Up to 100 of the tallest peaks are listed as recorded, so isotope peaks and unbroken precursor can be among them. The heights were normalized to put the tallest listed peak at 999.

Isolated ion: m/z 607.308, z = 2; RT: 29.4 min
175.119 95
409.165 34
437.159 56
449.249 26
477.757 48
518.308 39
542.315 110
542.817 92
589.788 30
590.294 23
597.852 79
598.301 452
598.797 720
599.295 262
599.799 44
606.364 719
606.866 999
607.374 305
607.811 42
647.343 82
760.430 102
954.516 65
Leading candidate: QMGHLESQKR
Probability correct: 0.99
Modifications: none
Intensity explained: 45%
Cleavages seen: 6 of 9
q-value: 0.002
Protein's organism: Pseudomonas putida
Observed mass: 1212.601 Da
Peaks accounted for:
ion	m/z
y1	175.119
b4-NH3	437.159
y7^2	449.249
y8^2	477.757
y4	518.308
parent-H2O^2	598.301
parent-NH3^2	598.797
parent-NH3^2+i	599.295
parent-NH3^2+2i	599.799
y5	647.343
y6	760.430
y8	954.516

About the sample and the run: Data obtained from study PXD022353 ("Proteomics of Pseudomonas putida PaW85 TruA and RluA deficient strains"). organism=Pseudomonas putida KT2440. Recorded for this sample: strain: PaW85 (KT2440 isogenic); material: whole cells; genotype: truA deletion; medium: M9 glucose + casamino acids; time: mid-log phase. Enzymatic digestion was performed using trypsin. Instrument used: LTQ Orbitrap XL.